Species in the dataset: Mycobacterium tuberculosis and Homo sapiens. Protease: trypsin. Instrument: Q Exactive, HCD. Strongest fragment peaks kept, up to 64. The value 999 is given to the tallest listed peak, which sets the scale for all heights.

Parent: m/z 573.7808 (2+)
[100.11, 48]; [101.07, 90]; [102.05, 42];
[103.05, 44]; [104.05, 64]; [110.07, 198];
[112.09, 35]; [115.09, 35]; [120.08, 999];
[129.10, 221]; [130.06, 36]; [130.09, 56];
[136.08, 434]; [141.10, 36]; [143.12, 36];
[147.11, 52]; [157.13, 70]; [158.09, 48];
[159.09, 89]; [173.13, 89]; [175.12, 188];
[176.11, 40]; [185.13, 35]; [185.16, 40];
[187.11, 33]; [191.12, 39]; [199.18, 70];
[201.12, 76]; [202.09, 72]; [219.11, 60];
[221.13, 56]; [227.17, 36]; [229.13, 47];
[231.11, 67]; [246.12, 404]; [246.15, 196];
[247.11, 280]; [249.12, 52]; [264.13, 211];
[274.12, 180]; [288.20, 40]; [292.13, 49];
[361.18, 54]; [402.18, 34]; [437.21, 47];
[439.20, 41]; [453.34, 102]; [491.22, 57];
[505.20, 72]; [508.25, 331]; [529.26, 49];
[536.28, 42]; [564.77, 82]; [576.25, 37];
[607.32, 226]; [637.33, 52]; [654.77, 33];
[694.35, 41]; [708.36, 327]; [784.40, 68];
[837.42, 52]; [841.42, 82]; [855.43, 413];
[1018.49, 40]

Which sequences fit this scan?
QYFTVFDRA
Conf.: 0.99

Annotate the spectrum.
101.07 -> a1, 112.09 -> Imm-R-NH3, 120.08 -> Imm-F, 136.08 -> Imm-Y, 173.13 -> internal-TV-CO, 201.12 -> internal-TV, 221.13 -> internal-FT-CO, 229.13 -> y2-NH3, 231.11 -> internal-FT-H2O, 246.15 -> y2, 249.12 -> internal-FT, 264.13 -> a2, 274.12 -> b2-H2O, 292.13 -> b2, 361.18 -> y3, 439.20 -> b3, 491.22 -> y4-NH3, 508.25 -> y4, 529.26 -> b8++, 564.77 -> parent-H2O++, 607.32 -> y5, 708.36 -> y6, 837.42 -> y7-H2O, 855.43 -> y7, 1018.49 -> y8

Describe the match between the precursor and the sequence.
theoretical_mz=573.7826; error=-3.1 ppm.

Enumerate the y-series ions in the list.
y2, y3, y4, y5, y6, y7 and y8.

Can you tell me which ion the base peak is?
The m/z 120.08 peak is Imm-F, meaning the immonium ion of phenylalanine.

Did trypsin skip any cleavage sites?
n = 1; after R8.